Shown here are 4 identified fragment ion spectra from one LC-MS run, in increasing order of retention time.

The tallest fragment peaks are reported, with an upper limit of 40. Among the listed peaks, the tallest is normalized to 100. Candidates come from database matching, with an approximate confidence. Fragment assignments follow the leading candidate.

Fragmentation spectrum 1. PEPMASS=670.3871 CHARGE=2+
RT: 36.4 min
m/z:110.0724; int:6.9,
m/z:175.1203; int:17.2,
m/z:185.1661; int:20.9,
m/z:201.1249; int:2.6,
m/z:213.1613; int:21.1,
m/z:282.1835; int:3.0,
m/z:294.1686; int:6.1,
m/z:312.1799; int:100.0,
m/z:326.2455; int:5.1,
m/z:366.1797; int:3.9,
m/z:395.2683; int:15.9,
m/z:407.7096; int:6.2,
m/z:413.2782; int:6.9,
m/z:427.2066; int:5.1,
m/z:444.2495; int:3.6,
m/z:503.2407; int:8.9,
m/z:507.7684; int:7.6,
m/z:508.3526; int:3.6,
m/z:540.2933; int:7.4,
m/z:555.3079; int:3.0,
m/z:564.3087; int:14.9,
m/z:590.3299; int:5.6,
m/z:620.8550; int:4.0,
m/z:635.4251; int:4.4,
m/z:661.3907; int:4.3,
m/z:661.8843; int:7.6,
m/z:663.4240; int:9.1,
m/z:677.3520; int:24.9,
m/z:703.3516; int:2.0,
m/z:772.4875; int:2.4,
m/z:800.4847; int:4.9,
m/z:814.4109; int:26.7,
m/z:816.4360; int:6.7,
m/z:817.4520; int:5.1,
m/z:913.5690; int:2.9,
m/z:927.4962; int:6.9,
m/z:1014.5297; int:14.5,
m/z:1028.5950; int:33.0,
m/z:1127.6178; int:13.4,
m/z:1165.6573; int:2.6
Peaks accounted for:
y1+ +R: 175.1203
y2+ +H: 312.1799
y3+ +D: 427.2066
y4+ +L: 540.2933
y5+ +H: 677.3520
y6+ +H: 814.4109
y6++: 407.7096
y7+ +I: 927.4962
y8+ +S: 1014.5297
y8++: 507.7684
y9+ +L: 1127.6178
y9++: 564.3087
y10++ +I: 620.8550
b2+ +VI: 213.1613
b3+ +L: 326.2455
b4+ +S: 413.2782
b6+ +IH: 663.4240
b7+ +H: 800.4847
b8+ +L: 913.5690
b9+ +D: 1028.5950
b10+ +H: 1165.6573
y2-H2O+: 294.1686
y9-H2O++: 555.3079
b4-H2O+: 395.2683
b5-H2O+: 508.3526
a2+: 185.1661
a6+: 635.4251
a7+: 772.4875
internal LS: 201.1249
internal HLD: 366.1797
internal HHLD: 503.2407
imm(H): 110.0724
Best match: VILSIHHLDHR (near certain, 99%)

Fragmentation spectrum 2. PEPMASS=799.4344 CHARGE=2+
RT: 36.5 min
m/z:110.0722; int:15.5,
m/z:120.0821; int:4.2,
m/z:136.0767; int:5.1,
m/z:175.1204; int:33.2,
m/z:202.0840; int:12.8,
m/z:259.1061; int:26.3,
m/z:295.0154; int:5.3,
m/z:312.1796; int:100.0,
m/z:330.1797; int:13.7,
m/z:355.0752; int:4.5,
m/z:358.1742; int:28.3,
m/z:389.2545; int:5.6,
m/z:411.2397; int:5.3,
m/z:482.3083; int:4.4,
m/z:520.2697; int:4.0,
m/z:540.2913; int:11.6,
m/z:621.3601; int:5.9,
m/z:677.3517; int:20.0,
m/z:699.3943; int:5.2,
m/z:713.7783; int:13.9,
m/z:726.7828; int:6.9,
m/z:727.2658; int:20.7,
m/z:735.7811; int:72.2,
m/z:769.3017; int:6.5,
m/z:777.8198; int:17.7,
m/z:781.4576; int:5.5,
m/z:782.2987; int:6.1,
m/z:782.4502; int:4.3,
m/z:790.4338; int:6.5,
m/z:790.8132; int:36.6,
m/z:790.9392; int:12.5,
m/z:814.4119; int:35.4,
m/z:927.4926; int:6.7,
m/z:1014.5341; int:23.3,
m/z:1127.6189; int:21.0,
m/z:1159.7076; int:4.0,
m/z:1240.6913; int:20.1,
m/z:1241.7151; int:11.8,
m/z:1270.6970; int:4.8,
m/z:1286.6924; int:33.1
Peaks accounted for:
y1+ +R: 175.1204
y2+ +H: 312.1796
y4+ +LD: 540.2913
y5+ +H: 677.3517
y6+ +H: 814.4119
y7+ +I: 927.4926
y8+ +S: 1014.5341
y9+ +L: 1127.6189
y10+ +I: 1240.6913
b2+ +NS: 202.0840
b3+ +G: 259.1061
b4+ +V: 358.1742
b12+: 1286.6924
a4+: 330.1797
precursor-H2O++: 790.4338
imm(H): 110.0722
Best match: NSGVILSIHHLDHR (near certain, 99%)

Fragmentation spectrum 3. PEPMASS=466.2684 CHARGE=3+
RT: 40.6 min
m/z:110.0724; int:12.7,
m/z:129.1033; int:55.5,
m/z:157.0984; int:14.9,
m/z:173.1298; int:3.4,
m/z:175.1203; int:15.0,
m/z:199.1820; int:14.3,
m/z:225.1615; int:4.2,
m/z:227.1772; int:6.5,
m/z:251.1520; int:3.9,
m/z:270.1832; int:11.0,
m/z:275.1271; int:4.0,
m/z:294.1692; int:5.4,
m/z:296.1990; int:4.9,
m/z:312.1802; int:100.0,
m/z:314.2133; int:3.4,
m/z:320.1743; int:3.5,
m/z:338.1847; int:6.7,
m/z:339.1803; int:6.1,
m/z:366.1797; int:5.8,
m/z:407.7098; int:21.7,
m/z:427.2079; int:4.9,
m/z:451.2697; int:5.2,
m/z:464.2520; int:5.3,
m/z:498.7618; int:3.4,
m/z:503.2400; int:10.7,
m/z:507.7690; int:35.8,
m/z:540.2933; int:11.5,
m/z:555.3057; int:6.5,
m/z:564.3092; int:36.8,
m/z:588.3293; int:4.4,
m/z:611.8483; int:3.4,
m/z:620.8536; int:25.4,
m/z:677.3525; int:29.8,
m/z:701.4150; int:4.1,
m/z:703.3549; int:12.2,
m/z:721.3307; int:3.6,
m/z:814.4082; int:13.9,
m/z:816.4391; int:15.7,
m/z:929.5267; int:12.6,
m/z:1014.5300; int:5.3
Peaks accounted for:
y1+ +R: 175.1203
y2+ +H: 312.1802
y3+ +D: 427.2079
y4+ +L: 540.2933
y5+ +H: 677.3525
y5++: 339.1803
y6+ +H: 814.4082
y6++: 407.7098
y7++ +I: 464.2520
y8+ +S: 1014.5300
y8++: 507.7690
y9++ +L: 564.3092
y10++ +I: 620.8536
b2+ +GV: 157.0984
b3+ +I: 270.1832
b11++: 611.8483
y2-H2O+: 294.1692
y8-H2O++: 498.7618
y9-H2O++: 555.3057
a2+: 129.1033
internal IL-CO: 199.1820
internal IL: 227.1772
internal IH: 251.1520
internal HH: 275.1271
internal SIH-H2O: 320.1743
internal SIH: 338.1847
internal HLD: 366.1797
internal LSIH: 451.2697
internal HHLD: 503.2400
imm(H): 110.0724
Best match: GVILSIHHLDHR (near certain, 99%)

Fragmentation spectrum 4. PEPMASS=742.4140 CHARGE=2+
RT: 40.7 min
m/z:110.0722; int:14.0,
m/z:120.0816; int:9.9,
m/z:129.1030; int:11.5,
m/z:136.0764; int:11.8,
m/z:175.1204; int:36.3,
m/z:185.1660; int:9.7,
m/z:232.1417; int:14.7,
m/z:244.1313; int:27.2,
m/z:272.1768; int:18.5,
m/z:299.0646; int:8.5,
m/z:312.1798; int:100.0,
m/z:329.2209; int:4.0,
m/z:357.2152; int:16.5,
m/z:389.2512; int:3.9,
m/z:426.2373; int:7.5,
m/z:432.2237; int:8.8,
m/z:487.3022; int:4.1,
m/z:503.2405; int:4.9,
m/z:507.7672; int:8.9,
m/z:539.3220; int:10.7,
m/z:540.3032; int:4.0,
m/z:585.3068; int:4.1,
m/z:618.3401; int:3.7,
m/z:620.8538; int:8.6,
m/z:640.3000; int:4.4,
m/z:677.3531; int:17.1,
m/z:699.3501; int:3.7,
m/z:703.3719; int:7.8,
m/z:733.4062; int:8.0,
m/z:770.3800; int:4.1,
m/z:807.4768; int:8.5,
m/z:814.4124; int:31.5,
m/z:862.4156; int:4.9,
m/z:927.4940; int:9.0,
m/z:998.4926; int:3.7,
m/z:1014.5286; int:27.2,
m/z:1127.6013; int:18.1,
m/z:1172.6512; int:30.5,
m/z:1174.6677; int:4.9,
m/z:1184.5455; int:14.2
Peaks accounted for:
y1+ +R: 175.1204
y2+ +H: 312.1798
y5+ +HLD: 677.3531
y6+ +H: 814.4124
y7+ +I: 927.4940
y8+ +S: 1014.5286
y8++: 507.7672
y10++ +IL: 620.8538
b3+ +SGV: 244.1313
b4+ +I: 357.2152
b8+: 807.4768
b11+ +HLD: 1172.6512
b6-H2O+: 539.3220
a4+: 329.2209
precursor-H2O++: 733.4062
internal HHLD: 503.2405
imm(H): 110.0722
Best match: SGVILSIHHLDHR (near certain, 99%)

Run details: The biological material was derived from Homo sapiens. Fragmented by HCD.